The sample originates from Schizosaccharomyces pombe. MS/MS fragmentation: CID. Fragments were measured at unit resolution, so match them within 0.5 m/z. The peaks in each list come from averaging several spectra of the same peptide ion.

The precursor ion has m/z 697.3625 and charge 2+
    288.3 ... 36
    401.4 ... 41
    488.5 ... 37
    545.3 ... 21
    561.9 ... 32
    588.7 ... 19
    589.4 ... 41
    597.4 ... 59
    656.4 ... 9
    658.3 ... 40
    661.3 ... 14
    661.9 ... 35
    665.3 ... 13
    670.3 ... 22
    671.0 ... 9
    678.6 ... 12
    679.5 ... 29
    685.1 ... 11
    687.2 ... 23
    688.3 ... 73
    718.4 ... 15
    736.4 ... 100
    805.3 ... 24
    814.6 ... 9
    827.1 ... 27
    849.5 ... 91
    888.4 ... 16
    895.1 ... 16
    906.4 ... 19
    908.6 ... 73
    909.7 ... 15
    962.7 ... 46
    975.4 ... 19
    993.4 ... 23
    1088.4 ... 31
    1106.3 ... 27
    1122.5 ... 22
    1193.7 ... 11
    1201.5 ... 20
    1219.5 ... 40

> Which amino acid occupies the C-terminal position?
It is arginine (R).

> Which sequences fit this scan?
1. AEAC(cam)LIM(ox)TSIIR	99%

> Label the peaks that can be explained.
y2: 288.3
y3: 401.4
y4: 488.5
b5: 545.3
y9++: 561.9
y5: 589.4
y10++: 597.4
b6: 658.3
y11++: 661.9
prec-H2O++: 688.3
y6-H2O: 718.4
y6: 736.4
b7: 805.3
y7: 849.5
b8-H2O: 888.4
b8: 906.4
y8: 962.7
b9-H2O: 975.4
b9: 993.4
b10: 1106.3
y9: 1122.5
y10: 1193.7
b11-H2O: 1201.5
b11: 1219.5

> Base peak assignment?
What appears at m/z 736.4 is y6, namely the last 6 residues (MTSIIR), charge 1+.

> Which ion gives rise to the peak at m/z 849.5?
The peak at m/z 849.5 is y7: the last 7 residues (IMTSIIR), charge 1+.